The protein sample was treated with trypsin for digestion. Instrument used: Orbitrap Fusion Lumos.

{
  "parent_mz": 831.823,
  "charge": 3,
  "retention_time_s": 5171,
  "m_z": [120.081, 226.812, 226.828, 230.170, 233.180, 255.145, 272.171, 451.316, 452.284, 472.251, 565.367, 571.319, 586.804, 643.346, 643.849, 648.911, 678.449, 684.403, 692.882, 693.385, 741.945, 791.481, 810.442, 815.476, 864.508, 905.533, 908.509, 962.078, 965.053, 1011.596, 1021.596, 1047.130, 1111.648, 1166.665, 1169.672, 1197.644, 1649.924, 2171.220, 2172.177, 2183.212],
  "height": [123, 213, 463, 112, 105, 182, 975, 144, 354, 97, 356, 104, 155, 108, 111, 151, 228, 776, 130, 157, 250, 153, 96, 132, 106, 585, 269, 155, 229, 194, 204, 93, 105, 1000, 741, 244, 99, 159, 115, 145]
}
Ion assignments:
272.171,y2
472.251,y4
571.319,y5
684.403,y6
1197.644,y11
815.476,y12++
908.509,y14++
965.053,y15++
1021.596,y16++
452.284,b1
565.367,b2
678.449,b3
864.508,b5
648.911,b6++
741.945,b8++
791.481,b9++
905.533,b11++
962.078,b12++
1047.130,b14++
1111.648,b15++
255.145,y2-NH3
120.081,imm(F)
Match: [+304.2071]-FILGEK[+304.2071]GEVLDIVAEPR
Certainty: 0.99
Close rivals: nothing close
Formula: C102[13C]14H191N23[15N]4O32 | Monoisotopic mass: 2492.4500 Da | Explained intensity: 58% | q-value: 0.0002